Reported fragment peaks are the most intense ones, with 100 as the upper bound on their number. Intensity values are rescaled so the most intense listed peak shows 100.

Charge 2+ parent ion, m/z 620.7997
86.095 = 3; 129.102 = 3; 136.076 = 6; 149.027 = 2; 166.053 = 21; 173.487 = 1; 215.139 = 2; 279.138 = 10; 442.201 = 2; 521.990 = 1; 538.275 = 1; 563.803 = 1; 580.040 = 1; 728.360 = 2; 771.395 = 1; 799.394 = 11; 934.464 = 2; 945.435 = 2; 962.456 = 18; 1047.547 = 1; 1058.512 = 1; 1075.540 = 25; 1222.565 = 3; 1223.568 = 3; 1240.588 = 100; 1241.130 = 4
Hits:
1. KIADENGAYLM(ox) - 90%
Modifications: oxidation on M11 | Formula: C53H85N13O19S | Matched intensity: 92% | Backbone bonds with an ion: 4 of 10 | Protein: Serine hydroxymethyltransferase, cytosolic (SHMT1, P34896)
Ions assigned:
* 86.095 = L/I immonium
* 136.076 = Y immonium
* 166.053 = y1
* 215.139 = y2-CH4SO
* 279.138 = y2
* 442.201 = y3
* 538.275 = b10++
* 728.360 = b7
* 771.395 = a8
* 799.394 = b8
* 934.464 = a9
* 945.435 = b9-NH3
* 962.456 = b9
* 1047.547 = a10
* 1058.512 = b10-NH3
* 1075.540 = b10
* 1240.588 = parent

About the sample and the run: The sample comes from Homo sapiens. Conditions of this sample: run type: fraction series; strain: SK-N-MC expressing HLA-A*02:01; material: cells; health: Ewing sarcoma; treatment: untreated; extract: HLA class I peptides (bb7.2 immunoprecipitation); fraction: 9. Protease digestion: not performed. Recorded on Orbitrap Fusion.